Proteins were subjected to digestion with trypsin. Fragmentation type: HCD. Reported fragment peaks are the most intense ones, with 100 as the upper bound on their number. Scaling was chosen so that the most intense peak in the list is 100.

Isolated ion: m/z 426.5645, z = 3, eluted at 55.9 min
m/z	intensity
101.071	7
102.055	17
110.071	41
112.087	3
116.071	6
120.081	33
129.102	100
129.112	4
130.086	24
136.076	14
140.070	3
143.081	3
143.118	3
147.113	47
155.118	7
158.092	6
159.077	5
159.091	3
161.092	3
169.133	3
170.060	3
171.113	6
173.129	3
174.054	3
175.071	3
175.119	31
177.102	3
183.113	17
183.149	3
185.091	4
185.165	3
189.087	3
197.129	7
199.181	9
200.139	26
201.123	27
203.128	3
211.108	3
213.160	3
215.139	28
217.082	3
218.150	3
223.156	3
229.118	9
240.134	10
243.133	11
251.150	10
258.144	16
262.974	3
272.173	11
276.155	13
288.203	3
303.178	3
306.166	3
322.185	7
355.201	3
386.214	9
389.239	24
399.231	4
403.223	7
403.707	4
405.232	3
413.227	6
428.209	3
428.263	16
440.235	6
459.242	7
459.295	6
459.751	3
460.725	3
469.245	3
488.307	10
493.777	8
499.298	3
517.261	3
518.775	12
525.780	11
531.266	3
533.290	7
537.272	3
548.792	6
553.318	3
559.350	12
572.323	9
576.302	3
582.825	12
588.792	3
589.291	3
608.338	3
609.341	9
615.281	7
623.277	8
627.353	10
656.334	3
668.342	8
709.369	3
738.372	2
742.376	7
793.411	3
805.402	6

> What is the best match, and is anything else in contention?
NLKESM[+15.9949]AVLEK
Conf.: 99%

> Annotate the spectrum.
[(147.113, "y(1)"), (276.155, "y(2)"), (389.239, "y(3)"), (488.307, "y(4)"), (559.350, "y(5)"), (793.411, "y(7)"), (525.780, "y(9) 2+"), (129.102, "y(1)-H2O"), (130.086, "y(1)-NH3"), (258.144, "y(2)-H2O"), (493.777, "y(9)-CH4SO 2+"), (517.261, "y(9)-NH3 2+"), (211.108, "b(2)-NH3"), (200.139, "a(2)"), (405.232, "prec-CH4SO 3+"), (102.055, "immonium E")]

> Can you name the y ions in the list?
y1, y2, y3, y4, y5, y7 and y9.